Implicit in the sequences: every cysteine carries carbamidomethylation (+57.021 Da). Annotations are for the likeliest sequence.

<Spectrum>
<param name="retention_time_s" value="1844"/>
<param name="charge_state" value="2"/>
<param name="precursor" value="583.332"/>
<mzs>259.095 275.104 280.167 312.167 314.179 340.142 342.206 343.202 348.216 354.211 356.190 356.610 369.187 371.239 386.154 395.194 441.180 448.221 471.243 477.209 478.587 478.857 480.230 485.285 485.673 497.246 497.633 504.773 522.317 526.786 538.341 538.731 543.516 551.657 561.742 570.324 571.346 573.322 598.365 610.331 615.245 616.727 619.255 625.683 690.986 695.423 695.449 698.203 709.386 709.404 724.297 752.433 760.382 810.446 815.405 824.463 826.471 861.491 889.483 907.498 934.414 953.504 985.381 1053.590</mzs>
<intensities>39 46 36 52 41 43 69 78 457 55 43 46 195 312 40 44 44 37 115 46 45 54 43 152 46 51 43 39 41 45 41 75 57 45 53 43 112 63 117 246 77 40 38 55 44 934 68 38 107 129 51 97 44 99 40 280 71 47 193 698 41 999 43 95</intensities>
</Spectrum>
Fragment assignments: {"371.239": "y3", "485.285": "y4", "598.365": "y5", "695.423": "y6", "348.216": "y6++", "824.463": "y7", "953.504": "y8", "526.786": "y9++", "342.206": "b3", "471.243": "b4", "354.211": "y3-NH3"}
Top hit: LVEEPLNPVR
Confidence: 99%
Mods: none | Intensity explained: 47% | Protein match: ATP-dependent nuclease subunit B AddB (addB, A0A0H3CC48) | Protein positions: 423-432 | Organism: Caulobacter vibrioides | Measured neutral mass: 1164.649 Da
Likely interfering peptide: EMPTVIQGGVH/2 at m/z 584.30, with y3 312.167, y4 369.187, y5 497.246, y6 610.331, y8 810.446, y9 907.498

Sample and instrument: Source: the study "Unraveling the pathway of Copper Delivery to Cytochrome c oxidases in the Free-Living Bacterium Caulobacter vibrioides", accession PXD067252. The sample material stems from Caulobacter vibrioides NA1000. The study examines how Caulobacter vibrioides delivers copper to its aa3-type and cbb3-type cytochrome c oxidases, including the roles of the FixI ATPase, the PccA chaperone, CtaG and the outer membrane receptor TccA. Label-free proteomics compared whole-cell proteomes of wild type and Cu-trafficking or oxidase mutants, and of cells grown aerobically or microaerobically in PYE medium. Washed cell pellets lysed by pressure disruption with 0.01% SDS; FASP with DTT/iodoacetamide and overnight trypsin digestion; nanoElute C18 25 cm nano-LC coupled to timsTOF Pro, DDA-PASEF, Mascot search. Recorded for this sample: strain: NA1000; material: whole cells. Digestion enzyme: trypsin. Run on timsTOF Pro.